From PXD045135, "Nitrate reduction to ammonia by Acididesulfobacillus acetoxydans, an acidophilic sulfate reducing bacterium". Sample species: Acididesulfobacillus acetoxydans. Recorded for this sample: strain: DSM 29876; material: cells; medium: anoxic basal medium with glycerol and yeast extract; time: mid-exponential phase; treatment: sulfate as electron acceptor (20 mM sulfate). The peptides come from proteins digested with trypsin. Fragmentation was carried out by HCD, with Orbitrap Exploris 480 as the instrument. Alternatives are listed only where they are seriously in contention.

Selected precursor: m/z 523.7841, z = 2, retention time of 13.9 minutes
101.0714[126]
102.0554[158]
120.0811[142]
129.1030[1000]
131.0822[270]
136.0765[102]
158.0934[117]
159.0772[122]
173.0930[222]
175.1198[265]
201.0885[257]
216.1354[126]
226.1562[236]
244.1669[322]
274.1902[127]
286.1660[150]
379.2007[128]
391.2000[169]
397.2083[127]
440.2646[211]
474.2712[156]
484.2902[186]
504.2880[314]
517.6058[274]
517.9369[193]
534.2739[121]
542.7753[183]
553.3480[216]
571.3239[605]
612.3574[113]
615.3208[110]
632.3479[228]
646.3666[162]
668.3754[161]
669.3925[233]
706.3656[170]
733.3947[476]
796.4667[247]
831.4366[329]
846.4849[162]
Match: EALTQIM[+15.9949]PK (99%)
Formula: C45H79N11O15S | Calculated mass: 1045.5478 Da | Error: +5.6 ppm | Bonds covered: 6 of 8 | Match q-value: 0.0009 | Taxon: Acididesulfobacillus acetoxydans | Measured neutral mass: 1045.554 Da
Fragment matches: {"101.0714": "imm. Q", "102.0554": "a1", "129.1030": "y1-H2O", "173.0930": "a2", "201.0885": "b2", "226.1562": "y2-H2O", "244.1669": "y2", "391.2000": "y3", "397.2083": "b4-H2O", "504.2880": "y4", "615.3208": "y5-NH3", "632.3479": "y5", "669.3925": "y6-CH4SO", "733.3947": "y6", "846.4849": "y7"}